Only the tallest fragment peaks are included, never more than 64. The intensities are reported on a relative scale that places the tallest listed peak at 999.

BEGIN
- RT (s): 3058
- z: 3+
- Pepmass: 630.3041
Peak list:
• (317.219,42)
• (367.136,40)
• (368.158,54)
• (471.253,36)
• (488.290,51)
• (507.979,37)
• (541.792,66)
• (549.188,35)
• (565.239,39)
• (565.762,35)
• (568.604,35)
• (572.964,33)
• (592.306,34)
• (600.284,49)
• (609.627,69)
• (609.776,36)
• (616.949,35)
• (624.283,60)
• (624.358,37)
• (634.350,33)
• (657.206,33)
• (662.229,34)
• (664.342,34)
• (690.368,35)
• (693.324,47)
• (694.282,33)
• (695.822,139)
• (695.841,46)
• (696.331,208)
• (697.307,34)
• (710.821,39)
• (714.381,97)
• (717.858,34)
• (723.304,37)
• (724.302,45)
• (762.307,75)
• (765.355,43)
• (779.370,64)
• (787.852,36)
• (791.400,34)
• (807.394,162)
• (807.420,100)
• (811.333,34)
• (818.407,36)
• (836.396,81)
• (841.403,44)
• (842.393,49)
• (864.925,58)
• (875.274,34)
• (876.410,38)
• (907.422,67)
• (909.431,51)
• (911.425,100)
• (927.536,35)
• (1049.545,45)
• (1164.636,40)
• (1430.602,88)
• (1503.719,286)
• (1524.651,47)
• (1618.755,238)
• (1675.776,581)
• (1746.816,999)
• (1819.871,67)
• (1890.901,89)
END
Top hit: AAAGDLGGDHLAFSC[Propionamide]DVAK, probability 99%
Molecular formula: C80H125N23O28S
Precursor error: +6.3 ppm
Explained intensity: 48%
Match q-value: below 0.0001
Source protein: 3-oxoacyl-[acyl-carrier-protein] reductase (CBR4, Q8N4T8)
Protein positions: 41-59
Matched peaks: y17 = 1746.82, y16 = 1675.78, y14 = 1503.72, y15 = 1618.76, y13^2 = 695.82, y8 = 911.43, b5-18 = 368.16, y18^2 = 909.43, y6 = 693.32, y3 = 317.22, internal GGDH = 367.14

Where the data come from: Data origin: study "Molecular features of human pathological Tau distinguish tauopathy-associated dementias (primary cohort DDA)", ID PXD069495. The sample originates from Homo sapiens. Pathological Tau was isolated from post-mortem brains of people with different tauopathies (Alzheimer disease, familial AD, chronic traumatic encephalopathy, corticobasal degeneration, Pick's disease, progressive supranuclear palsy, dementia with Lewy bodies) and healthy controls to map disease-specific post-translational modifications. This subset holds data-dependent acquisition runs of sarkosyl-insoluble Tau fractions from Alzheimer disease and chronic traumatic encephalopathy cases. Sample conditions: material: cerebral cortex; clinical group: Alzheimer disease; extract: sarkosyl-insoluble fraction. Proteins were cut into peptides with trypsin. The data come from timsTOF Pro.